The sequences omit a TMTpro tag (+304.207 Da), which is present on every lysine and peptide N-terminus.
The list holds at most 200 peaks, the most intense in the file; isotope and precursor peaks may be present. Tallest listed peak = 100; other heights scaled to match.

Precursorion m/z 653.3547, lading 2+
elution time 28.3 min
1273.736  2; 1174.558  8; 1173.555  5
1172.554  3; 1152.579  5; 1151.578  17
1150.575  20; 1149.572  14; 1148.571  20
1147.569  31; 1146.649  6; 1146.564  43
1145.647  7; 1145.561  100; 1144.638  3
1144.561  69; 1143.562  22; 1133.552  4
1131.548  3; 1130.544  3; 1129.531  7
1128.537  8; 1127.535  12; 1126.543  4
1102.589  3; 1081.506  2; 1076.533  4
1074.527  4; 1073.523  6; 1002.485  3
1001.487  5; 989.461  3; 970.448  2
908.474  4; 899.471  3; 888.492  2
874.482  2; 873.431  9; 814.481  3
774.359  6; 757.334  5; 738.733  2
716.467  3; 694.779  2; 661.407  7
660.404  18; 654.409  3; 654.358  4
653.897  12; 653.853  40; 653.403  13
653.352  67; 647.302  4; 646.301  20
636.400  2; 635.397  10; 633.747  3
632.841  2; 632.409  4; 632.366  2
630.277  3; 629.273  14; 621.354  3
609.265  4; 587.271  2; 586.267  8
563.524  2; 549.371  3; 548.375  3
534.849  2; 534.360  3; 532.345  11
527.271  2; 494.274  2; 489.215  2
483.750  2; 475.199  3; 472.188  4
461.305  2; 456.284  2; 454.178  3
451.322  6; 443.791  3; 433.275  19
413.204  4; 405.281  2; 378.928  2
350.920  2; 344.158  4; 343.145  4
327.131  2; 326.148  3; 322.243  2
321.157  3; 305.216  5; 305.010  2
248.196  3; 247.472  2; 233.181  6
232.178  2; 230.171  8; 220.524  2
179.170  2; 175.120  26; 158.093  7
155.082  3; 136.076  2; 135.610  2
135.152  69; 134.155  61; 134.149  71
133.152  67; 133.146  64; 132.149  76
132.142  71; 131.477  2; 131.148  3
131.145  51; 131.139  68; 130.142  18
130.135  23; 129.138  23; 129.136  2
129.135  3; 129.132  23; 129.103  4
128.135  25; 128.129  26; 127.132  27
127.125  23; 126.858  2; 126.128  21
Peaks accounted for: 175.12 = y1 | 646.30 = y6 | 774.36 = y7 | 873.43 = y8 | 433.28 = b1 | 532.35 = b2 | 660.40 = b3 | 814.48 = b5 | 158.09 = y1-NH3 | 344.16 = y3-NH3 | 475.20 = y4-NH3 | 629.27 = y6-NH3 | 757.33 = y7-NH3 | 405.28 = a1 | 632.41 = a3 | 653.35 = parent^2 | 343.15 = int(PGMG) | 472.19 = int(PGMGE) | 305.22 = cleaved tag | 126.13 = reporter | 127.13 = reporter | 127.13 = reporter | 128.13 = reporter | 128.14 = reporter | 129.13 = reporter | 129.14 = reporter | 129.14 = reporter | 129.14 = reporter | 130.14 = reporter | 130.14 = reporter | 131.14 = reporter | 131.15 = reporter | 131.15 = reporter | 132.14 = reporter | 132.15 = reporter | 133.15 = reporter | 133.15 = reporter | 134.15 = reporter | 134.16 = reporter | 135.15 = reporter | 630.28 = y6-NH3 M+1 | 647.30 = y6 M+1 | 653.85 = parent^2 M+1 | 654.36 = parent^2 M+2 | 661.41 = b3 M+1
Candidate: QVQPGMGER
How sure: very likely, 95%
Mods: only the fixed ones
Chemical formula: C48[13C]7H93N15[15N]2O17S
Monoisotopic mass: 1304.6832 Da
Cleavages seen: 5 of 8
Neutral mass: 1304.695 Da
Stretches of unproven order: P4-G5, M6-E8

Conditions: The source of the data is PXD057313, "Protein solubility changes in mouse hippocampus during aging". This sample is of Mus musculus origin. The sample: run type: fraction series; material: hippocampus; fraction: 27. Protein cleavage by trypsin. Mass spectrometer: Orbitrap Exploris 480. Fragmentation method: HCD.